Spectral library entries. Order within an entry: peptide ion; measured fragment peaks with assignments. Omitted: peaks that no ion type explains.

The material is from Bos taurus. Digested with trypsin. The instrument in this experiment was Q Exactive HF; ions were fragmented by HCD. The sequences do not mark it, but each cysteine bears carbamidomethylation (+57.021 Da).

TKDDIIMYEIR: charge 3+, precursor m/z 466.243
175.118  37 (y1)
288.203  47 (y2)
417.245  32 (y3)
573.285  56 (b5)
580.308  79 (y4)
686.367  25 (b6)
711.349  100 (y5)
ID confidence: 99%

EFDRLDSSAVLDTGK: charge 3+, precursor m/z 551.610
147.112  40 (y1)
201.123  19 (int(LD-CO))
204.135  21 (y2)
229.117  18 (int(LD))
249.123  19 (a2)
256.093  21 (int(DTG-H2O))
274.104  17 (int(DTG))
305.183  42 (y3)
420.210  39 (y4)
530.238  31 (b4-H2O)
533.294  100 (y5)
631.340  16 (y12 2+)
632.361  64 (y6)
703.394  29 (y7)
758.346  23 (b6-H2O)
877.451  30 (y9)
932.418  22 (b8-H2O)
1003.448  34 (b9-H2O)
1021.460  20 (b9)
ID confidence: 99%